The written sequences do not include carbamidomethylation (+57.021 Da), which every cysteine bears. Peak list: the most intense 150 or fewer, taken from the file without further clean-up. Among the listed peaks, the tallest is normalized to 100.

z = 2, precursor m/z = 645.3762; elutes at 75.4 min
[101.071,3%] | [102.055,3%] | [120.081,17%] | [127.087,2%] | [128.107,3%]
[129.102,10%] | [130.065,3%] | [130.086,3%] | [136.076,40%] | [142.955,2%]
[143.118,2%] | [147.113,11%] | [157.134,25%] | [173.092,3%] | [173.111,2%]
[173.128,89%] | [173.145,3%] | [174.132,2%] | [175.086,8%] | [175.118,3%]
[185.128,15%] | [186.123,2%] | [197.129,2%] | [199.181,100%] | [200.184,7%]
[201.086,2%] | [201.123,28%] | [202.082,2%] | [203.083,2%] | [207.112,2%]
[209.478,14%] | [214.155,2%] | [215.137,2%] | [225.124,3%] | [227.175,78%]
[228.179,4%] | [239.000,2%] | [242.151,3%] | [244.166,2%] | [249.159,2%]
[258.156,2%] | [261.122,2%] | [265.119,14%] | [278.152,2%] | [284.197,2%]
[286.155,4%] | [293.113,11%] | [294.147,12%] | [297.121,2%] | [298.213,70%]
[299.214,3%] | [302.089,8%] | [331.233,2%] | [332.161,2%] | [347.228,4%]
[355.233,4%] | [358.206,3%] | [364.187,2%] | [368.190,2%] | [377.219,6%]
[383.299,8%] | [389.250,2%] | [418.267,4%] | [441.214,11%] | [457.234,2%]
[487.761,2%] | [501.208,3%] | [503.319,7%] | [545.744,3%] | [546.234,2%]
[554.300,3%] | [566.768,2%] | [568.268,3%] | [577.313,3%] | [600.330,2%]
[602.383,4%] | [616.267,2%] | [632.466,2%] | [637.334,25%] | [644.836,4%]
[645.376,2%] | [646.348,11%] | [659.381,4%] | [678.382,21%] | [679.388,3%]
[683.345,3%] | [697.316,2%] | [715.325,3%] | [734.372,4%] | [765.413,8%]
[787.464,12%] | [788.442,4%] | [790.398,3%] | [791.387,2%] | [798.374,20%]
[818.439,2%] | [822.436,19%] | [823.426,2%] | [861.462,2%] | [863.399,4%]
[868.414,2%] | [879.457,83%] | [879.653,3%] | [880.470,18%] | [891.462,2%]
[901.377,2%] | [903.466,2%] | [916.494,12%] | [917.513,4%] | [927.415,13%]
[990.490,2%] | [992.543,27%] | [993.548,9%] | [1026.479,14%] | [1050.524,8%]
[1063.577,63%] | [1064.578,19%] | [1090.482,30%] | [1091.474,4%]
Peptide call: LIALGGSPYATVK (prob. 0.99)
Chemical formula: C60H100N14O17
Calculated monoisotopic mass: 1288.7391 Da
Precursor mass error: -1.0 ppm
Cleavages seen: 9 of 12
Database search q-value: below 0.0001
Protein: DNA starvation/stationary phase protection protein (BSQ49_00505, A0A3S6QLT5)
Precursor neutral mass: 1288.738 Da
Stretches of unproven order: P8-Y9, T11-V12
Fragment assignments:
129.102 → y1-H2O
130.086 → y1-NH3
136.076 → imm Y
147.113 → y1
157.134 → internal IA-CO
173.092 → internal AT
185.128 → internal IA
199.181 → a2
200.184 → a2+i
202.082 → internal GGS
227.175 → b2
228.179 → b2+i
242.151 → internal ALG
261.122 → internal PY
298.213 → b3
299.214 → b3+i
332.161 → internal PYA
347.228 → y3
355.233 → internal IALG
418.267 → y4
645.376 → precursor^2
678.382 → y6
679.388 → y6+i
765.413 → y7
822.436 → y8
879.457 → y9
992.543 → y10
993.548 → y10+i
1063.577 → y11
1064.578 → y11+i
Probably mixed in: SIYEDELFM[Oxidation]K, 2+, precursor 645.80. Ions: b2 201.123, y2 294.147, b3 364.187, y3 441.214, y4 554.300, y5 683.345, y6 798.374, y7 927.415, y8 1090.482

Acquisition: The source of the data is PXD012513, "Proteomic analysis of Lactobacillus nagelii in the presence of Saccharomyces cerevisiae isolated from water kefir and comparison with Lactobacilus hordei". Conditions of this sample: organism: Liquorilactobacillus hordei; strain: TMW 1.1822; material: whole culture cells; treatment: none (single culture); time: 10 hour; medium: water kefir medium. The protease used was trypsin. Mass spectrometer Q Exactive HF, fragmentation HCD.